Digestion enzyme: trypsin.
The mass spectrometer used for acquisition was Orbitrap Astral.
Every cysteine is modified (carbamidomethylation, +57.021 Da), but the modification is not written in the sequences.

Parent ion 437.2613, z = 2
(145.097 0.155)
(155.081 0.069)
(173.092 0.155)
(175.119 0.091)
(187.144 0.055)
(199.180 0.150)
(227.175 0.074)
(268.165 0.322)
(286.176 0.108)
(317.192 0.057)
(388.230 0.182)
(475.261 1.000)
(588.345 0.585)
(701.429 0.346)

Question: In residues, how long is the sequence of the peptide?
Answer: Residues: 9.

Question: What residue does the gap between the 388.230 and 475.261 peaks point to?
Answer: The difference is 87.031, which corresponds to serine (S), residue mass 87.032.

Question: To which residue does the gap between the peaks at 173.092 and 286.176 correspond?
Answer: Gap: 113.084 | Match: leucine or isoleucine (L/I) | Residue mass: 113.084

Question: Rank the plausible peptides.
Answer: ATLISAAAR
Estimated probability: 99%

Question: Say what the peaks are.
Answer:
- y(5), 475.261
- y(6), 588.345
- y(7), 701.429
- b(3)-H2O, 268.165
- y(4), 388.230
- a(2), 145.097
- b(2), 173.092
- internal LI-CO, 199.180
- b(3), 286.176
- y(1), 175.119
- internal LI, 227.175
- b(2)-H2O, 155.081
- y(3), 317.192

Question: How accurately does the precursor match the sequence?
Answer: Against the calculated m/z of 437.2613, the error is +0.1 ppm.

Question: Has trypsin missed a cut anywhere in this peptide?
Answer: Count: 0.